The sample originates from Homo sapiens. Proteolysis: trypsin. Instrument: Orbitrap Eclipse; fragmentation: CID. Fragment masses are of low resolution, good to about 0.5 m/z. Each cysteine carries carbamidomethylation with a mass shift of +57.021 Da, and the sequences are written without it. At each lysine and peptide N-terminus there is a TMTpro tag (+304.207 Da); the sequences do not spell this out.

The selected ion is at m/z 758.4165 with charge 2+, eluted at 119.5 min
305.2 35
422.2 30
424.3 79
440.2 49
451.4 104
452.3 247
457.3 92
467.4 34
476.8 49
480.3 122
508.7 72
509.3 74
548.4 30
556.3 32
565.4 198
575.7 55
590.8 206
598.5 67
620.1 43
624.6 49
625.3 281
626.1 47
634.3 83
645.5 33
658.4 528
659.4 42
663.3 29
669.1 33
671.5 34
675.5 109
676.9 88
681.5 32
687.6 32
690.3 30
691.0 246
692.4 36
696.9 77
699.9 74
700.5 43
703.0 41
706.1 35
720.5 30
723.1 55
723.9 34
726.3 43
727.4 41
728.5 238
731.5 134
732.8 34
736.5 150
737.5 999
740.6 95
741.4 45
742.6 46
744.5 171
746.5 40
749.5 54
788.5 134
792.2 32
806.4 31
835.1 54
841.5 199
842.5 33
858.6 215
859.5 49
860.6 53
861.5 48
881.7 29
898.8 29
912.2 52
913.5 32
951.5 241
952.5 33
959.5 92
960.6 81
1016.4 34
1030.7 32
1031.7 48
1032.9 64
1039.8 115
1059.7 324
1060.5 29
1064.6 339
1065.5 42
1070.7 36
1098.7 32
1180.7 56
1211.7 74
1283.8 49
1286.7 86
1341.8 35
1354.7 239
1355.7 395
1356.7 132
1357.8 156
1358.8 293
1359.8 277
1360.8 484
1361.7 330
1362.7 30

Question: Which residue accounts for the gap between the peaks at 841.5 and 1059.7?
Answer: The gap is 218.2, which matches tryptophan (W) with dioxidation, residue mass 218.1.

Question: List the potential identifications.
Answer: FLYIW[+31.9898]PNAR - high, 90%

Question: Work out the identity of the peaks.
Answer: {"y5-NH3": 658.4, "y8": 1064.6, "b5": 1059.7, "b1": 452.3, "y7": 951.5, "b3": 728.5, "b4": 841.5, "b2": 565.4, "y6": 788.5, "y5": 675.5, "y4": 457.3, "a1": 424.3, "y4-NH3": 440.2, "a5": 1031.7, "a3": 700.5, "y8 iso1": 1065.5, "y5-NH3 iso1": 659.4, "b8": 1341.8, "y7 iso1": 952.5, "b4 iso1": 842.5, "b5 iso1": 1060.5}

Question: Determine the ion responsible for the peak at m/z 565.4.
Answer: Peak at m/z 565.4, assigned b2: the first 2 residues (FL), charge 1+.